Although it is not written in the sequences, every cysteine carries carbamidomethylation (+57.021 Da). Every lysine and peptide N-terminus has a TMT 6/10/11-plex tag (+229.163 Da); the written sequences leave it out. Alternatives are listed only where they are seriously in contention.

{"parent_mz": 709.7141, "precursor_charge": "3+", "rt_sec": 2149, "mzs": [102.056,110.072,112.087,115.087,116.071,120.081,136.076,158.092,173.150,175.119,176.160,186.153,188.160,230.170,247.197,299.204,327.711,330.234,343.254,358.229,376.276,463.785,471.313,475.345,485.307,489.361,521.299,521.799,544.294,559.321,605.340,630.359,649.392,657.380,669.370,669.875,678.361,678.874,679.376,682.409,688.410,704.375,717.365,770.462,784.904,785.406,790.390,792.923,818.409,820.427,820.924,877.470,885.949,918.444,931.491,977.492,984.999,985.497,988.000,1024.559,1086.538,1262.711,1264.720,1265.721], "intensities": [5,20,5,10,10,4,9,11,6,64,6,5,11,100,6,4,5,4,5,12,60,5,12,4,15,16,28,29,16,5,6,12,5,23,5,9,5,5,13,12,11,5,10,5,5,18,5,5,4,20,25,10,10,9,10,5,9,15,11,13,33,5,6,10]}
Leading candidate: QGELLRDPAQCAAIAER
Estimated probability: 0.99
Mods: only the fixed ones
Mass error: +4.7 ppm
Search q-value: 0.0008
Protein match: NudC domain-containing protein 1 (Nudcd1, Q6PIP5)
Taxon: Mus musculus
Order not shown by the fragments: G2-E3, P8-A9, I14-E16
Ions assigned:
| m/z | ion |
|---|---|
| 175.119 | y1 |
| 559.321 | y5 |
| 630.359 | y6 |
| 790.390 | y7 |
| 918.444 | y8 |
| 1086.538 | y10 |
| 358.229 | b1 |
| 544.294 | b3 |
| 657.380 | b4 |
| 770.462 | b5 |
| 463.785 | b6 2+ |
| 521.299 | b7 2+ |
| 605.340 | b9 2+ |
| 669.370 | b10 2+ |
| 784.904 | b12 2+ |
| 820.427 | b13 2+ |
| 158.092 | y1-NH3 |
| 1024.559 | b7-NH3 |
| 330.234 | a1 |
| 102.056 | imm E |
| 112.087 | imm R-NH3 |
| 230.170 | whole tag |
| 521.799 | b7 2+ 13C |
| 669.875 | b10 2+ 13C |
| 820.924 | b13 2+ 13C |

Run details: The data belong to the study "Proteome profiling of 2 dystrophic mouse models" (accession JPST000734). Species sampled: Mus musculus. The sample: strain: C57BL/6 background; material: tibialis anterior muscle; health: mixed: healthy and Duchenne muscular dystrophy models; time: 80 weeks of age; multiplexed genotypes: wild type, mdx, mdx52 (3 mice each); fraction: IEF fraction 54. The peptides result from digestion with trypsin. Acquisition: HCD on Q Exactive.